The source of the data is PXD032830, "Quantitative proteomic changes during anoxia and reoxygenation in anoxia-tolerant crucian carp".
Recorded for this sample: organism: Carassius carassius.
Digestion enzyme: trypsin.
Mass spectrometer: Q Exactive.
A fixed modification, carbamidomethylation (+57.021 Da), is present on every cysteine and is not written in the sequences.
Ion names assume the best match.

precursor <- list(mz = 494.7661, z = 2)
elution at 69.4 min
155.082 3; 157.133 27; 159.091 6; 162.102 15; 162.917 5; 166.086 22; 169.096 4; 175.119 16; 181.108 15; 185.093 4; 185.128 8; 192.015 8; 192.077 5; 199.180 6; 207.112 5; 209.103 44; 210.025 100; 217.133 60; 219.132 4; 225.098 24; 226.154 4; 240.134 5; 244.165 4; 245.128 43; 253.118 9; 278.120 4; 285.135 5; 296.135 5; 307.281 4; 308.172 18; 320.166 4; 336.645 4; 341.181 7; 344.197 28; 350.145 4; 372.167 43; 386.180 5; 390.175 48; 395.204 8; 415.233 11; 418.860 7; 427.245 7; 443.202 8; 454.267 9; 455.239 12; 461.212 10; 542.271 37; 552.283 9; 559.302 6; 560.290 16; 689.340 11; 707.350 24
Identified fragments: 390.175 is y3; 372.167 is y3-H2O; 542.271 is y5-H2O; 344.197 is int. PFV; 157.133 is a2; 707.350 is y6; 166.086 is y1; 308.172 is int. VAH; 455.239 is int. FVAH; 689.340 is y6-H2O; 415.233 is int. APFV; 461.212 is y4; 253.118 is y2; 443.202 is y4-H2O; 185.128 is b2; 395.204 is int. VAHS; 296.135 is int. AHS
Match: IAPFVAHSF
Match confidence: 99%
PTMs: none | Monoisotopic mass: 987.5178 Da | Measured neutral mass: 987.518 Da | Cleavage: one end was not made by the enzyme | Stretches of unproven order: I1-A2, F4-V5